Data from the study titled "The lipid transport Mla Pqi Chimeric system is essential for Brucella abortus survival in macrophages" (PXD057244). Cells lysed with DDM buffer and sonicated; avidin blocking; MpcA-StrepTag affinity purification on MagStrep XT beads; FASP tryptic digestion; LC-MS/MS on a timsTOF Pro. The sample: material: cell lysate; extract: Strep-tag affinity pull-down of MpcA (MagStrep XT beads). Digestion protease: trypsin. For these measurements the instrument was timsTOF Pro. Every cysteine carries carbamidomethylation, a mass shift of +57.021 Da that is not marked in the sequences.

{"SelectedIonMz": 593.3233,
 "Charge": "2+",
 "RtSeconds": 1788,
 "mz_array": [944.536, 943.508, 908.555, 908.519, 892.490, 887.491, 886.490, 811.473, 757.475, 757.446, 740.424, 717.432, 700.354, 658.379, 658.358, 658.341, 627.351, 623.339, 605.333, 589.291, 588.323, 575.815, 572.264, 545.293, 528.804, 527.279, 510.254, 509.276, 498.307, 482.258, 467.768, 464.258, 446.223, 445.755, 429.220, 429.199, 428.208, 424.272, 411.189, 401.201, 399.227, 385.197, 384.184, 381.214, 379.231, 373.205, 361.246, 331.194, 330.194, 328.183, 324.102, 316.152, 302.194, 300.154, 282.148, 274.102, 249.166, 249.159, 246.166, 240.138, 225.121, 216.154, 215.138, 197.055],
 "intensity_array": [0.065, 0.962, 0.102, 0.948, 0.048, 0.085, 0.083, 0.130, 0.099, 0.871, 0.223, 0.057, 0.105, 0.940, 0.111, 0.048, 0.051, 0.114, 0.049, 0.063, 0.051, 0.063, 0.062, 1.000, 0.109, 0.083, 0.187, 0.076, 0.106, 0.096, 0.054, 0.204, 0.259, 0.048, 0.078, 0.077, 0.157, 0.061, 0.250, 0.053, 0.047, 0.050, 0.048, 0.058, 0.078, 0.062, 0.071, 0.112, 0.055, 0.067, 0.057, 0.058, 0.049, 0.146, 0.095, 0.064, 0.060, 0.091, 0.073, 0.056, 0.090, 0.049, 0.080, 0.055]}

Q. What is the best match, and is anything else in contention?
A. EIGEVLVDSPK, probability 0.99

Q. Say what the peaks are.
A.
215.138,a2
225.121,b2-H2O
282.148,b3-H2O
300.154,b3
331.194,y3
379.231,y7++
399.227,IGEV internal
401.201,a4
411.189,b4-H2O
428.208,y4-H2O
429.199,b4
446.223,y4
510.254,b5-H2O
527.279,y5-H2O
528.804,y10++
545.293,y5
623.339,b6-H2O
658.379,y6
740.424,b7
757.446,y7
886.490,y8
887.491,y8 isotope
943.508,y9
Further peaks fit a co-eluting peptide: LYPALEHLTK/2 at m/z 592.84, with y3 361.246, y4 498.307, y5 627.351, y7 811.473, y8 908.519